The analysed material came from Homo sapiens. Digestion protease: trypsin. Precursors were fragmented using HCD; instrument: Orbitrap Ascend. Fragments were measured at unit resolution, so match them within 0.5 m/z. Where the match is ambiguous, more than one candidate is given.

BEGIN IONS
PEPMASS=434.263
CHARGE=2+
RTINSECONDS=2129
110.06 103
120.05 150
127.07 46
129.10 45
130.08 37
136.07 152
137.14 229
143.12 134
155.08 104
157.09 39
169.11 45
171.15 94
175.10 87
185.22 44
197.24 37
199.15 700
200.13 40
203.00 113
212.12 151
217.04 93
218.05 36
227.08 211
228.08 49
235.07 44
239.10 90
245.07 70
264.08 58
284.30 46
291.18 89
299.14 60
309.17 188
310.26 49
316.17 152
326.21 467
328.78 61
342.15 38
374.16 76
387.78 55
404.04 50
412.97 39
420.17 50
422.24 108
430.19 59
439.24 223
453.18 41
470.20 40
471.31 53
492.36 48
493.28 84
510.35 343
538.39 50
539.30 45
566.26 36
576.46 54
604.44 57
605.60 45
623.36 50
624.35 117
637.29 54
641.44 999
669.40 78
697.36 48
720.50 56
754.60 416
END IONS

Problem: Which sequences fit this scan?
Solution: ILMAINGK(+8.01), very high

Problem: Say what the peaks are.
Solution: y(6) 641.44; a(2) 199.15; y(3) 326.21; y(7) 754.60; y(5) 510.35; y(1)-H2O 137.14; y(4) 439.24; b(2) 227.08; y(3)-NH3 309.17; y(2) 212.12; y(6)-NH3 624.35; y(4)-NH3 422.24; y(1) 155.08; y(5)-NH3 493.28; y(6)-H2O 623.36